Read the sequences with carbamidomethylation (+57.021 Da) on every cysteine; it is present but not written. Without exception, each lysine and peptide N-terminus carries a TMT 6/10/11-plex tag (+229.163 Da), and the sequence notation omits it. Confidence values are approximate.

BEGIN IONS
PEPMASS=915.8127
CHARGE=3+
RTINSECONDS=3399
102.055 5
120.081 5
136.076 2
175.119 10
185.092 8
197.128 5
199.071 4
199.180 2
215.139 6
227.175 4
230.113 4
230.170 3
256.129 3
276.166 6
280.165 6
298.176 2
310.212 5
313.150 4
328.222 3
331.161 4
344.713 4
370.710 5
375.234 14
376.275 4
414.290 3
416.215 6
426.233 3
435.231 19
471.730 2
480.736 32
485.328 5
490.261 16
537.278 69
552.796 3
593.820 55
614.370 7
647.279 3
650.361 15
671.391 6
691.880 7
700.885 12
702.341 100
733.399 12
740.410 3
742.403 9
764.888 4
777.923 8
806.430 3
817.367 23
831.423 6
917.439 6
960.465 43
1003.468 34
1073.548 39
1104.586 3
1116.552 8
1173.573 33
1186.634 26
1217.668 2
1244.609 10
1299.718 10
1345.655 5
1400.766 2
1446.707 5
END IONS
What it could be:
  LAAEGCELLLTTAGLSVDPDDVTR (very strong, 99%)
Monoisotopic mass: 2744.4105 Da
Explained intensity: 58%
Measured neutral mass: 2744.416 Da
Residues whose order the peaks leave open: L1-A2, S16-V17, P19-D20
Fragment annotation:
* 702.34 = y6
* 960.47 = b7
* 1073.55 = b8
* 1003.47 = y9
* 1173.57 = y11
* 1186.63 = b9
* 817.37 = y7
* 490.26 = y4
* 375.23 = y3
* 1244.61 = y12
* 1299.72 = b10
* 175.12 = y1
* 1116.55 = y10
* 614.37 = b4
* 831.42 = b6
* 276.17 = y2
* 215.14 = internal LT
* 671.39 = b5
* 485.33 = b3
* 1446.71 = y14
* 310.21 = internal LLT-H2O
* 1345.66 = y13
* 197.13 = internal LT-H2O
* 102.06 = imm(E)
* 227.18 = internal LL
* 331.16 = internal TTAG
* 230.11 = internal TAG
* 230.17 = intact tag
* 414.29 = b2
* 328.22 = internal LLT
* 1400.77 = b11
* 199.18 = internal LL-CO

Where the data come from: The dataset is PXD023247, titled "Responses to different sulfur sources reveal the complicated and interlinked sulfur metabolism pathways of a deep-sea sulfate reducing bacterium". The sample material stems from Oceanidesulfovibrio marinus. Sample details: run type: fraction series; strain: CS1; material: cells. The protein sample was treated with trypsin for digestion. The instrument in this experiment was Q Exactive Plus; ions were fragmented by HCD.